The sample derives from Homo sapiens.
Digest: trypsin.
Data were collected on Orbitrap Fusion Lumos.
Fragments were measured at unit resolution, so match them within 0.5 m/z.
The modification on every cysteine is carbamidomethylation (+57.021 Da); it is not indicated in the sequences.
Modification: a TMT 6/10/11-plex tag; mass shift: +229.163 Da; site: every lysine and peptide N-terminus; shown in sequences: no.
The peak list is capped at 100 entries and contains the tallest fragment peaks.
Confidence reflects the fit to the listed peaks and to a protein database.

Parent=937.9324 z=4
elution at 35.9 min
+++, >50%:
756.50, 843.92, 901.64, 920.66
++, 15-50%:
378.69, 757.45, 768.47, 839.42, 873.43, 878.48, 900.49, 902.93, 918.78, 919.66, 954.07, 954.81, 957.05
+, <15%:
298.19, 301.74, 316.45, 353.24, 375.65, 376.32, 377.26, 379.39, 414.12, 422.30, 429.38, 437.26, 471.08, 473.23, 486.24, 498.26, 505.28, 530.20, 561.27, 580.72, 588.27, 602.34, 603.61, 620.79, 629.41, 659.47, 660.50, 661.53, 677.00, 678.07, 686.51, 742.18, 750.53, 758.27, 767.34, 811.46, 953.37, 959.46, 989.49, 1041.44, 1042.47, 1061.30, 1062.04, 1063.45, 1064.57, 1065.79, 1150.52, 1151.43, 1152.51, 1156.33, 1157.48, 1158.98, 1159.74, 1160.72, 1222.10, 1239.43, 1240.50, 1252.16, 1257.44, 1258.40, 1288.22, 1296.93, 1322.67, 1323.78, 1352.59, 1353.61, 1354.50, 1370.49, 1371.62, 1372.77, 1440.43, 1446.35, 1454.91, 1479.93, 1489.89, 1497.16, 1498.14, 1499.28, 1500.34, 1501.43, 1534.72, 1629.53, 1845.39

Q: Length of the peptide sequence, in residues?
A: Length: 31 residues.

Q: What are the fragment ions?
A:
376.32	y1 +K
505.28	y2 +E
602.34	y3 +P
301.74	y3^2
659.47	y4 +G
756.50	y5 +P
378.69	y5^2
767.34	y12^2
1061.30	y19^2
839.42	b5
1041.44	b7 +MA
1156.33	b8 +D
1257.44	b9 +T
1370.49	b10 +L
750.53	b11^2 +E
1157.48	b20^2
873.43	b15-H3PO4^2
957.05	b16-H2O^2
953.37	y16^2 or b6-NH3
377.26	y1+i
660.50	y4+i
757.45	y5+i
1042.47	b7+i

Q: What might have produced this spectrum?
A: ALS[Phospho]EEMADTLEEGSASPTSPDYSLDSPGPEK (0.99)

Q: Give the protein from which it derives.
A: SAM and SH3 domain-containing protein 3 (SASH3, O75995), residues 95 to 125.

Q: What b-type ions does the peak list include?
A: b5, b7, b8, b9, b10, b11 and b20.

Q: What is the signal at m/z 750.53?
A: The annotation at m/z 750.53 is b11^2, which stands for the first 11 residues (ALSEEMADTLE), charge 2+.